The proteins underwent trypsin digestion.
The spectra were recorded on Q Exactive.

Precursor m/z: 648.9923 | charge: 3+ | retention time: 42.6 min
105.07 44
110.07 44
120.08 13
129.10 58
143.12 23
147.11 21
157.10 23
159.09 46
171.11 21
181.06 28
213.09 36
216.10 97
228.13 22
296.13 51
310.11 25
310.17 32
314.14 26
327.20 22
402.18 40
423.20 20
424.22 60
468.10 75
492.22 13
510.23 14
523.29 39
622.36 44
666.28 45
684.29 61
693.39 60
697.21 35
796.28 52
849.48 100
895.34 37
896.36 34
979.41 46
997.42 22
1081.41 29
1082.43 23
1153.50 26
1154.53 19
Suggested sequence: HGDISSSPDTVGVAVVNYK
ID confidence: 99%
Elemental formula: C84H133N23O30; Calculated mass: 1943.9589 Da; Error: -2.0 ppm; Backbone bonds with an ion: 14 of 18; Neutral mass: 1943.955 Da; Stretches of unproven order: H1-D3, P8-D9
Peak identities: 110.07 immonium H; 129.10 y1-H2O; 143.12 int VA-CO; 147.11 y1; 157.10 int VG; 171.11 int VA; 213.09 int PD; 228.13 int GVA; 296.13 int PDT-H2O; 310.11 b3; 310.17 y2; 314.14 int PDT; 327.20 int VGVA; 423.20 b4; 424.22 y3; 492.22 b5-H2O; 510.23 b5; 523.29 y4; 622.36 y5; 666.28 b7-H2O; 684.29 b7; 693.39 y6; 849.48 y8; 896.36 b9; 979.41 b10-H2O; 997.42 b10; 1153.50 b12